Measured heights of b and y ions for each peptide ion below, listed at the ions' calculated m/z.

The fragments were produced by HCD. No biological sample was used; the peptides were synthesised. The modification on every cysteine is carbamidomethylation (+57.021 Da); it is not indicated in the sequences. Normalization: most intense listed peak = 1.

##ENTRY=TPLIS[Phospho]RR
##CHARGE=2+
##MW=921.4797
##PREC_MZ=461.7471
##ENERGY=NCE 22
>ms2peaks
175.119 | 0.330 [y1]
199.108 | 0.200 [b2]
306.155 | 0.050 [y4++]
312.192 | 0.220 [b3]
331.220 | 0.430 [y2]
362.697 | 0.990 [y5++]
411.223 | 1.000 [y6++]
425.276 | 0.090 [b4]
498.218 | 0.290 [y3]
592.274 | 0.120 [b5]
611.302 | 0.220 [y4]
724.387 | 0.260 [y5]
748.375 | 0.110 [b6]
$$$$

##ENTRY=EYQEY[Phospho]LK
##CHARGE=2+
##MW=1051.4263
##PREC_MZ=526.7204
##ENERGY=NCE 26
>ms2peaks
147.113 | 0.170 [y1]
260.197 | 0.270 [y2]
293.113 | 0.090 [b2]
380.667 | 0.250 [y5++]
421.172 | 0.030 [b3]
462.199 | 0.110 [y6++]
503.227 | 0.520 [y3]
632.269 | 1.000 [y4]
760.328 | 0.150 [y5]
923.391 | 0.050 [y6]
$$$$

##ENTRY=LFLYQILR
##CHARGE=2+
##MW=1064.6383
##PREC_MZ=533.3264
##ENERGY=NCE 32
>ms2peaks
175.119 | 0.110 [y1]
261.160 | 0.520 [b2]
288.203 | 0.050 [y2]
346.708 | 0.020 [y5++]
374.244 | 0.060 [b3]
401.287 | 0.090 [y3]
403.250 | 0.010 [y6++]
529.346 | 0.270 [y4]
692.409 | 0.700 [y5]
805.493 | 1.000 [y6]
952.561 | 0.190 [y7]
$$$$

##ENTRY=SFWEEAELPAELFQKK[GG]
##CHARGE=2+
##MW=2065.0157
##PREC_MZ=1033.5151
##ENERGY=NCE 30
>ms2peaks
235.108 | 0.050 [b2]
261.156 | 0.060 [y1]
389.251 | 0.210 [y2]
421.187 | 0.120 [b3]
517.309 | 0.110 [y3]
550.230 | 0.100 [b4]
664.378 | 0.150 [y4]
679.272 | 0.080 [b5]
750.309 | 0.120 [b6]
777.462 | 0.100 [y5]
823.425 | 0.020 [y13++]
879.352 | 0.190 [b7]
906.504 | 0.060 [y6]
916.465 | 0.040 [y14++]
977.541 | 0.040 [y7]
992.436 | 0.090 [b8]
1074.594 | 1.000 [y8]
1187.678 | 0.190 [y9]
1316.721 | 0.130 [y10]
1387.758 | 0.130 [y11]
1516.801 | 0.050 [y12]
1645.843 | 0.030 [y13]
$$$$

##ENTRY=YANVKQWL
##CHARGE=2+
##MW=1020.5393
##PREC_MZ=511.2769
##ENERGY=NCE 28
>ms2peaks
132.102 | 0.490 [y1]
235.108 | 0.770 [b2]
318.181 | 0.210 [y2]
349.151 | 0.280 [b3]
394.227 | 0.030 [y6++]
445.730 | 0.120 [b7++]
446.240 | 0.130 [y3]
448.219 | 0.160 [b4]
574.335 | 0.590 [y4]
576.314 | 0.050 [b5]
673.403 | 0.280 [y5]
704.373 | 0.510 [b6]
787.446 | 1.000 [y6]
858.483 | 0.430 [y7]
890.452 | 0.380 [b7]
$$$$

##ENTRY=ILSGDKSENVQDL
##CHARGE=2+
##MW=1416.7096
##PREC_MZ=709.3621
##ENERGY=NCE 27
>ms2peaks
132.102 | 0.200 [y1]
227.175 | 1.000 [b2]
247.129 | 0.580 [y2]
314.207 | 0.120 [b3]
375.187 | 0.390 [y3]
472.738 | 0.130 [b9++]
474.256 | 0.040 [y4]
486.256 | 0.040 [b5]
522.272 | 0.140 [b10++]
586.301 | 0.100 [b11++]
588.299 | 0.020 [y5]
596.278 | 0.010 [y11++]
614.351 | 0.050 [b6]
643.815 | 0.240 [b12++]
652.820 | 0.020 [y12++]
701.383 | 0.050 [b7]
717.341 | 0.020 [y6]
804.373 | 0.010 [y7]
830.425 | 0.110 [b8]
932.468 | 0.030 [y8]
944.468 | 0.380 [b9]
1043.537 | 0.660 [b10]
1047.495 | 0.020 [y9]
1104.517 | 0.100 [y10]
1171.595 | 0.230 [b11]
1191.549 | 0.740 [y11]
1286.622 | 0.070 [b12]
1304.633 | 0.070 [y12]
$$$$

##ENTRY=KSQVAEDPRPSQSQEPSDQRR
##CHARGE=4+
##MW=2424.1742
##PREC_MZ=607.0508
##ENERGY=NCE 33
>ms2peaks
230.143 | 0.050 [y3++]
379.699 | 0.060 [y6++]
556.612 | 1.000 [y14+++]
707.837 | 0.030 [y12++]
758.368 | 0.120 [b7]
766.367 | 0.030 [y20+++]
$$$$

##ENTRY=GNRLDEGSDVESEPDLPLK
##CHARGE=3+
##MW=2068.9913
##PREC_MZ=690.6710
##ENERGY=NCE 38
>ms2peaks
147.113 | 0.180 [y1]
172.072 | 0.010 [b2]
260.197 | 0.100 [y2]
328.173 | 0.090 [b3]
341.710 | 0.090 [y6++]
357.250 | 0.820 [y3]
415.194 | 0.010 [b8++]
441.257 | 0.030 [b4]
470.334 | 0.260 [y4]
472.707 | 0.040 [b9++]
556.284 | 0.260 [b5]
585.361 | 0.050 [y5]
682.413 | 0.460 [y6]
685.326 | 0.180 [b6]
742.348 | 0.070 [b7]
811.456 | 0.020 [y7]
829.380 | 0.070 [b8]
898.488 | 0.150 [y8]
944.407 | 1.000 [b9]
1027.531 | 0.090 [y9]
1043.475 | 0.070 [b10]
1172.518 | 0.050 [b11]
1388.592 | 0.010 [b13]
$$$$

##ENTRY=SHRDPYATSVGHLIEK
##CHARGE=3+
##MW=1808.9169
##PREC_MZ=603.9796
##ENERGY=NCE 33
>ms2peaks
147.113 | 0.200 [y1]
225.098 | 0.080 [b2]
248.617 | 0.080 [b4++]
276.155 | 0.110 [y2]
297.143 | 0.090 [b5++]
320.195 | 0.040 [y5++]
348.706 | 0.080 [y6++]
378.675 | 0.320 [b6++]
381.199 | 0.060 [b3]
389.239 | 0.100 [y3]
398.240 | 0.050 [y7++]
414.193 | 0.460 [b7++]
441.756 | 0.070 [y8++]
464.717 | 0.230 [b8++]
492.280 | 0.120 [y9++]
496.226 | 0.300 [b4]
502.324 | 0.110 [y4]
508.233 | 1.000 [b9++]
527.798 | 0.040 [y10++]
557.767 | 0.020 [b10++]
586.278 | 0.090 [b11++]
593.279 | 0.080 [b5]
639.382 | 0.090 [y5]
654.808 | 0.210 [b12++]
657.856 | 0.030 [y12++]
696.404 | 0.450 [y6]
711.350 | 0.150 [b13++]
756.342 | 0.170 [b6]
767.892 | 0.050 [b14++]
793.420 | 0.060 [y14++]
795.472 | 0.170 [y7]
827.379 | 0.290 [b7]
832.413 | 0.080 [b15++]
882.504 | 0.260 [y8]
928.427 | 0.030 [b8]
983.552 | 0.220 [y9]
1015.459 | 0.030 [b9]
1054.589 | 0.110 [y10]
1114.528 | 0.030 [b10]
1171.549 | 0.080 [b11]
$$$$

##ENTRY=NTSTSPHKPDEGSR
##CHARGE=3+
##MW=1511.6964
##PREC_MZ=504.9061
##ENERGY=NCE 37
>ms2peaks
175.119 | 0.050 [y1]
216.098 | 0.120 [b2]
319.172 | 0.100 [y3]
330.651 | 0.090 [y6++]
394.698 | 0.060 [y7++]
448.215 | 0.340 [y4]
463.228 | 0.170 [y8++]
511.754 | 0.290 [y9++]
555.270 | 0.060 [y10++]
563.242 | 0.070 [y5]
605.794 | 0.080 [y11++]
649.310 | 0.160 [y12++]
660.295 | 1.000 [y6]
699.834 | 0.040 [y13++]
788.390 | 0.240 [y7]
925.449 | 0.070 [y8]
1022.501 | 0.070 [y9]
1109.533 | 0.010 [y10]
$$$$

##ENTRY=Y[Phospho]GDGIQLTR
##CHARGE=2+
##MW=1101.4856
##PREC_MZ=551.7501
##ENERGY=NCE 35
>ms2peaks
175.119 | 0.280 [y1]
276.167 | 0.440 [y2]
301.058 | 0.360 [b2]
315.700 | 0.010 [y5++]
389.251 | 0.540 [y3]
416.085 | 0.090 [b3]
473.107 | 0.150 [b4]
517.309 | 1.000 [y4]
586.191 | 0.030 [b5]
630.393 | 0.180 [y5]
687.415 | 0.630 [y6]
714.249 | 0.010 [b6]
802.442 | 0.260 [y7]
859.463 | 0.280 [y8]
$$$$

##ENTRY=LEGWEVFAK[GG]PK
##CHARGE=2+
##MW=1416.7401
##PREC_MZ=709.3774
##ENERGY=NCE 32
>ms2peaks
147.113 | 0.070 [y1]
243.134 | 0.530 [b2]
244.166 | 0.490 [y2]
300.155 | 0.340 [b3]
486.235 | 0.100 [b4]
486.303 | 0.380 [y3]
557.341 | 0.420 [y4]
559.803 | 0.030 [y8++]
588.314 | 0.030 [y9++]
615.277 | 0.120 [b5]
704.409 | 1.000 [y5]
714.346 | 0.060 [b6]
803.477 | 0.780 [y6]
932.520 | 0.970 [y7]
1118.599 | 0.180 [y8]
1175.621 | 0.710 [y9]
1304.663 | 0.090 [y10]
$$$$

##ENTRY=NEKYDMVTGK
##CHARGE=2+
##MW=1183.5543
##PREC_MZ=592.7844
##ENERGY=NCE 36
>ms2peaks
147.113 | 0.330 [y1]
204.134 | 0.670 [y2]
244.093 | 0.170 [b2]
305.182 | 1.000 [y3]
404.250 | 0.190 [y4]
407.194 | 0.060 [y7++]
471.242 | 0.230 [y8++]
535.291 | 0.270 [y5]
535.763 | 0.020 [y9++]
650.318 | 0.440 [y6]
781.319 | 0.180 [b6]
813.381 | 0.850 [y7]
880.387 | 0.070 [b7]
941.476 | 0.420 [y8]
1070.519 | 0.030 [y9]
$$$$

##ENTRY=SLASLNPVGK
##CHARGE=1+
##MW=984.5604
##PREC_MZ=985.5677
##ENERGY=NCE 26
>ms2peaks
204.134 | 0.050 [y2]
272.160 | 0.040 [b3]
359.193 | 0.060 [b4]
400.255 | 1.000 [y4]
472.277 | 0.050 [b5]
514.298 | 0.320 [y5]
586.320 | 0.130 [b6]
627.382 | 0.070 [y6]
683.372 | 0.050 [b7]
714.414 | 0.150 [y7]
782.441 | 0.090 [b8]
785.452 | 0.090 [y8]
$$$$